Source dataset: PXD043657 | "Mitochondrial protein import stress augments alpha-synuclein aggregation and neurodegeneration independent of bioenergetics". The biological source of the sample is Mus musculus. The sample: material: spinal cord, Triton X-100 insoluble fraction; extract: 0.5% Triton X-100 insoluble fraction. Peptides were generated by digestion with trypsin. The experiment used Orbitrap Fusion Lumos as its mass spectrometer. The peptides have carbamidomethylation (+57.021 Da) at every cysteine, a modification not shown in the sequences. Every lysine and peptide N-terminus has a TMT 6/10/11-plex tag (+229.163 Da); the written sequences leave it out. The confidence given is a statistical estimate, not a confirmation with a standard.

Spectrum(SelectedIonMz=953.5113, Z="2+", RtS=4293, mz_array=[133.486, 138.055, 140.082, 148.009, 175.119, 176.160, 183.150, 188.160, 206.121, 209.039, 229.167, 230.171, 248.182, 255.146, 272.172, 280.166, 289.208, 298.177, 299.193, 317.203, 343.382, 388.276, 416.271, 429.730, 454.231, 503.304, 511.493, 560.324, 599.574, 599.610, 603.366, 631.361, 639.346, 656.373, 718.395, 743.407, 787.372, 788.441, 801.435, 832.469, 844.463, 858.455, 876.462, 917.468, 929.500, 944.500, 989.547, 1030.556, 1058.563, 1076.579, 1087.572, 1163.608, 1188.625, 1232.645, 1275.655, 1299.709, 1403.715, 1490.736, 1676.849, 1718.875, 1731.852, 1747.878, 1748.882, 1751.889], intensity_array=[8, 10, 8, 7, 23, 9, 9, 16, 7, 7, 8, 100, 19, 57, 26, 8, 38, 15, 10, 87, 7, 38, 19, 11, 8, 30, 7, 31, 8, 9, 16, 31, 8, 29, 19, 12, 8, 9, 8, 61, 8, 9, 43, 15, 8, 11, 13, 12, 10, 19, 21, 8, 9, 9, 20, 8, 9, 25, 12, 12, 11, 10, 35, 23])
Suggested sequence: SVSGASTGLSSSPLSSPR (0.99)
Modified residues: only the fixed ones; Error: +3.9 ppm; Bond coverage: 14 of 17; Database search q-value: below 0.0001; Protein: Serine/threonine-protein kinase BRSK1 (Brsk1, Q5RJI5); Order not shown by the fragments: P13-S16
Interpreted peaks: y1 (175.12), y2 (272.17), y6 (656.37), y7 (743.41), y9 (917.47), y10 (1030.56), y11 (1087.57), y12 (1188.63), y13 (1275.66), y15 (1403.72), y16 (1490.74), b1 (317.20), b2 (416.27), b3 (503.30), b4 (560.32), b5 (631.36), b6 (718.40), b8 (876.46), b9 (989.55), b10 (1076.58), b11 (1163.61), y2-NH3 (255.15), y6-NH3 (639.35), b7-H2O (801.44), b8-H2O (858.46), b10-H2O (1058.56), a1 (289.21), a2 (388.28), a5 (603.37), precursor-H2O^2 (944.50), internal-SPL-H2O (280.17), internal-SPL (298.18), tag ion (230.17)